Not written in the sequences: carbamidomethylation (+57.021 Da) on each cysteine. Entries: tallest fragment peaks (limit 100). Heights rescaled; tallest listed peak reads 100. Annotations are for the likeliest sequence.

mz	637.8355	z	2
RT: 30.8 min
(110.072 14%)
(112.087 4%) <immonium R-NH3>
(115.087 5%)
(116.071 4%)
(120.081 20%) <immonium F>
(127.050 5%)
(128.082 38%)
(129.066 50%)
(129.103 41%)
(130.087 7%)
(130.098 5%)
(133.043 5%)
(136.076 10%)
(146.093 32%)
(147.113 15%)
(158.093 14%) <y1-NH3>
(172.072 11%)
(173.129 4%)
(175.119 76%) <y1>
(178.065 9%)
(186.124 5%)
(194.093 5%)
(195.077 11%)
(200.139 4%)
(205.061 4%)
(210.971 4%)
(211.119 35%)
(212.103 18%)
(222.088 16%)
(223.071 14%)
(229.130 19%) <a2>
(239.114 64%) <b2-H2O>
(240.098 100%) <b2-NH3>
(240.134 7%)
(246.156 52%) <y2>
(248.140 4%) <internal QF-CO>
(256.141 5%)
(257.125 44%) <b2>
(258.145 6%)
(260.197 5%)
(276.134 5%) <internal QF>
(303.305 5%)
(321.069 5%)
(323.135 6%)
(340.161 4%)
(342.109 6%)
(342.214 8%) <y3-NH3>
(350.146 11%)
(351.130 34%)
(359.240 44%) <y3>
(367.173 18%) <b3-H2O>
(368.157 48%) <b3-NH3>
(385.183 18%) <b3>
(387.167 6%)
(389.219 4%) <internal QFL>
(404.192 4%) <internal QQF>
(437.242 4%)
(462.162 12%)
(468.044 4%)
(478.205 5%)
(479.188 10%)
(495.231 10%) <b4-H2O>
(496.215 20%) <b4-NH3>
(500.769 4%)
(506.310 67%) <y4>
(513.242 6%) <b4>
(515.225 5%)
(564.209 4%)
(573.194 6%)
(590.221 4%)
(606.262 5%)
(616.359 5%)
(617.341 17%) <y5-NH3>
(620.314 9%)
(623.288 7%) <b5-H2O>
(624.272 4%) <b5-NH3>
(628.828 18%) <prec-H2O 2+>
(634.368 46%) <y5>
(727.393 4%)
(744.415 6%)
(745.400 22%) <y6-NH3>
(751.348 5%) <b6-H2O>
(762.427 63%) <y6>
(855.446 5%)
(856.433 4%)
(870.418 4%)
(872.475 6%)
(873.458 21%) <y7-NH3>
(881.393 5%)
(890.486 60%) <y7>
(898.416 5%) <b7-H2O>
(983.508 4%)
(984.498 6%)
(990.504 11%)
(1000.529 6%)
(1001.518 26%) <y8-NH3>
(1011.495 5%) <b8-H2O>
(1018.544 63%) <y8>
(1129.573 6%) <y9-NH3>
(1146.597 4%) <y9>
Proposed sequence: QQQQQQFLAR, 99%
Formula: C54H87N19O17; Mass error: +2.9 ppm; Intensity explained: 63%; Bond coverage: 9 of 9; Source protein: Golgi integral membrane protein 4 (Golim4, Q8BXA1); Location: 409-418; Protein's organism: Mus musculus; Measured neutral mass: 1273.656 Da; Stretches of unproven order: none

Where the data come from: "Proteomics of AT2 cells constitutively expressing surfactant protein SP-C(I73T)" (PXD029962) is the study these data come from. Sample source (organism): Mus musculus. Sample conditions: strain: C57BL/6J; material: isolated lung alveolar type 2 cells; genotype: wild type (WT/CreERT). Peptides were produced with trypsin as the protease. Setup: Q Exactive HF, HCD.